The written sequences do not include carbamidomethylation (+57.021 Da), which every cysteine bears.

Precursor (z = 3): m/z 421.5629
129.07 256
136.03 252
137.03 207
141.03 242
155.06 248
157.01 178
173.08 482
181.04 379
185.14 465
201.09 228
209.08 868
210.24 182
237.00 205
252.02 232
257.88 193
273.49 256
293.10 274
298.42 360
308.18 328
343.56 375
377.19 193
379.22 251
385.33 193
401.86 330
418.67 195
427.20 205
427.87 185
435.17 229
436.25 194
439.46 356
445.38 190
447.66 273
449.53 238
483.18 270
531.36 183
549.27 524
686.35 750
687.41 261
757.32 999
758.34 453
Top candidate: LSPAHAHNHLR(+10)
P(correct): 99%
Elemental formula: C48[13C]6H85N17[15N]4O14; Bond coverage: 7 of 10; Protein: Zinc finger SWIM domain-containing protein 8 (ZSWIM8, A7E2V4); Residues: 1743-1753; Species: Homo sapiens; Measured neutral mass: 1261.667 Da
What each peak is:
757.32,y6
686.35,y5
549.27,y4
173.08,a2
185.14,y1
758.34,y6 M+1
343.56,y5^2
298.42,y2 or b3
447.66,y7^2
483.18,y8^2 or b9^2
687.41,y5 M+1
379.22,y6^2
435.17,y3
201.09,b2

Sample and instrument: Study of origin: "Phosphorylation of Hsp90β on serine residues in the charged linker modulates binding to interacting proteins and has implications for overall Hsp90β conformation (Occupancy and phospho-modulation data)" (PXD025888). The sample was taken from Homo sapiens. Mass spectrometer used: Orbitrap Fusion. MS2 resolution: low (0.5 m/z tolerance).